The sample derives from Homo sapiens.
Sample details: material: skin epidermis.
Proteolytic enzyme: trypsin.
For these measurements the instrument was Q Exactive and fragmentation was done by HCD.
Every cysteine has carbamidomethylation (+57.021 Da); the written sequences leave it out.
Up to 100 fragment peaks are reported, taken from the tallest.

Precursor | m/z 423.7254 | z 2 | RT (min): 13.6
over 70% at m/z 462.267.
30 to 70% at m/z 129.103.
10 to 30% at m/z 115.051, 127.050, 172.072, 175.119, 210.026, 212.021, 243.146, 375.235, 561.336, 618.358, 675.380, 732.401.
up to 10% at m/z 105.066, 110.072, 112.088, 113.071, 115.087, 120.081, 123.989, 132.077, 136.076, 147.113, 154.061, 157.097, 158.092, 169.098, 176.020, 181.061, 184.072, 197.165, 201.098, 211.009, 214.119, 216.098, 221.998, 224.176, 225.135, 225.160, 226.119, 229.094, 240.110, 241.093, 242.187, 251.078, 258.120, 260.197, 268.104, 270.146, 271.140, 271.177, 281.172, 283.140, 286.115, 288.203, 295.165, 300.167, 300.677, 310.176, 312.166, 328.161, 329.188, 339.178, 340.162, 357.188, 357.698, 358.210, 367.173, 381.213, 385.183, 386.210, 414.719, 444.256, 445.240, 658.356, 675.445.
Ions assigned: {"175.119": "y1+ +R", "288.203": "y2+ +L", "375.235": "y3+ +S", "462.267": "y4+ +S", "561.336": "y5+ +V", "281.172": "y5++", "618.358": "y6+ +G", "675.380": "y7+ +G", "732.401": "y8+ +G", "115.051": "b2+ +GG", "172.072": "b3+ +G", "229.094": "b4+ +G", "286.115": "b5+ +G", "385.183": "b6+ +V", "158.092": "y1-NH3+", "271.177": "y2-NH3+", "358.210": "y3-NH3+", "444.256": "y4-H2O+", "445.240": "y4-NH3+", "300.677": "y6-H2O++", "658.356": "y7-NH3+", "329.188": "y7-H2O++", "357.698": "y8-H2O++", "386.210": "y9-H2O++", "154.061": "b3-H2O+", "268.104": "b5-H2O+", "367.173": "b6-H2O+", "201.098": "a4+", "258.120": "a5+", "357.188": "a6+", "414.719": "precursor-H2O++", "129.103": "int GV-CO", "157.097": "int GV", "214.119": "int GGV", "271.140": "int GGGV", "112.088": "imm. R-NH3"}
Peptide matches:
* GGGGGVSSLR | very high
Modified residues: none | Elemental formula: C33H59N13O13 | Monoisotopic mass: 845.4355 Da | Precursor mass error: +0.8 ppm | Bonds covered: 8 of 9 | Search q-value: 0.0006 | Source protein: Keratin, type I cytoskeletal 10 (KRT10, P13645) | Cleavage: one end was not made by the enzyme | Residues whose order the peaks leave open: none